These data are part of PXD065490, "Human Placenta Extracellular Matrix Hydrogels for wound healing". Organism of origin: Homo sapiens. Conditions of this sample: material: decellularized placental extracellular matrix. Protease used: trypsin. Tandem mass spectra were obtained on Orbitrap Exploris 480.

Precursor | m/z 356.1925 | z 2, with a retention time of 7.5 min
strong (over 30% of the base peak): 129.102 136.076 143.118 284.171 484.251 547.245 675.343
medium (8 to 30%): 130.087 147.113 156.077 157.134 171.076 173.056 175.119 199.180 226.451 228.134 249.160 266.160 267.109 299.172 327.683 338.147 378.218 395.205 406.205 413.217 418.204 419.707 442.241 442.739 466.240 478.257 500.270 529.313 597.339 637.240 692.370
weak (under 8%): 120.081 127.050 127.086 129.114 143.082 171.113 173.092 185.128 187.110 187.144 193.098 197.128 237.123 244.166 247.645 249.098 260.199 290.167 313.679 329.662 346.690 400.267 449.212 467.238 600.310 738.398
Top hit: GGLAEHK
Certainty: 0.99
Calculated mass: 710.3711 Da; Intensity explained: 40%; Bond coverage: 6 of 6; Source protein: Decorin (DCN, P07585); Protein's organism: Homo sapiens; Precursor neutral mass: 710.370 Da
Ions assigned: 147.11: y1; 284.17: y2; 413.22: y3; 484.25: y4; 597.34: y5; 327.68: y6 2+; 228.13: b3; 299.17: b4; 129.10: y1-H2O; 130.09: y1-NH3; 266.16: y2-H2O; 395.21: y3-H2O; 466.24: y4-H2O; 290.17: y5-H2O 2+; 338.15: internal AEH